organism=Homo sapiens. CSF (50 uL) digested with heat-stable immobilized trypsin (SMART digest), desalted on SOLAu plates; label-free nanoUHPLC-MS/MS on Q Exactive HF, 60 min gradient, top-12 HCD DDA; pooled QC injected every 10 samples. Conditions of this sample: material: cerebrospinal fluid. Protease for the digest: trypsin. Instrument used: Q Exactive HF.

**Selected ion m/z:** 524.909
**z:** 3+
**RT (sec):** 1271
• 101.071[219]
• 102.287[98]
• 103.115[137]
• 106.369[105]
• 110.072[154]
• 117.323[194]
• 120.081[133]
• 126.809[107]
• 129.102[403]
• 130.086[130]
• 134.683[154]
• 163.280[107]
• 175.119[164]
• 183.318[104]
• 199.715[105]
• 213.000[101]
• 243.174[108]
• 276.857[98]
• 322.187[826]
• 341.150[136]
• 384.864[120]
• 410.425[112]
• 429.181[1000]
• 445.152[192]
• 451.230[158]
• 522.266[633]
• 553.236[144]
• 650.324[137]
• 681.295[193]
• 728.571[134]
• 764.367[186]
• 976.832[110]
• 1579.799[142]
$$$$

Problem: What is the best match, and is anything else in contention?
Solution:
  SEHQAQQNQAEFR (99%)

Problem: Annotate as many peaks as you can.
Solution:
- y1, 175.119
- y2, 322.187
- y3, 451.230
- y4, 522.266
- y5, 650.324
- y6, 764.367
- b5, 553.236
- b6, 681.295
- b6++, 341.150
- imm Q, 101.071
- imm H, 110.072
- imm F, 120.081

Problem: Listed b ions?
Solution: b5 and b6.

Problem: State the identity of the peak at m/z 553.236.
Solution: m/z: 553.236 | Ion: b5 | Description: the first 5 residues (SEHQA), charge 1+

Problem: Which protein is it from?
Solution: Leukocyte immunoglobulin-like receptor subfamily A member 2 (LILRA2, Q8N149), residues 369 to 381.